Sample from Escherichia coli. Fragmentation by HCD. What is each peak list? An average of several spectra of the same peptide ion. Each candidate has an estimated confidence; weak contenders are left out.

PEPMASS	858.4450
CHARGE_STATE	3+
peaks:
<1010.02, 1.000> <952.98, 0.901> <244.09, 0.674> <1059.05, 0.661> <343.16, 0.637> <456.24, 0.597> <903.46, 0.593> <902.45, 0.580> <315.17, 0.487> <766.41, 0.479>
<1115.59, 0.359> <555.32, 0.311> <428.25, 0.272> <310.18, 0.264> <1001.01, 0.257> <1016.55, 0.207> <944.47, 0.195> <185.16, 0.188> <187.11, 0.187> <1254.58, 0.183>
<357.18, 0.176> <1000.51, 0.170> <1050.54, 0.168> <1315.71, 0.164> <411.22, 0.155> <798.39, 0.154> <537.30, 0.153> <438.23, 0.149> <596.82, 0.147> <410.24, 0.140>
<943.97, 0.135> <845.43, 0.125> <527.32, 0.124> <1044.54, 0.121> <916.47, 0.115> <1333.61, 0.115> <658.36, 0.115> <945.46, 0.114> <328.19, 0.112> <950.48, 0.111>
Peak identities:
244.09 → b3+
310.18 → y2+
315.17 → a4+
328.19 → internal DVL
343.16 → b4+
428.25 → a5+
438.23 → b5-H2O+
456.24 → b5+
527.32 → a6+
537.30 → y4+
555.32 → b6+
766.41 → y7+
903.46 → y8+
944.47 → y17-H2O++
1001.01 → y18-H2O++
1010.02 → y18++
1016.55 → y9+
1050.54 → y19-H2O++
Best hit: GADVLVLTSGQTDNK[Carboxymethyl]IHGTANIYK (prob. 90%)
Modified residues: carboxymethylation on K15; Molecular formula: C111H181N31O39; Share of listed intensity explained: 57%; Bond coverage: 9 of 23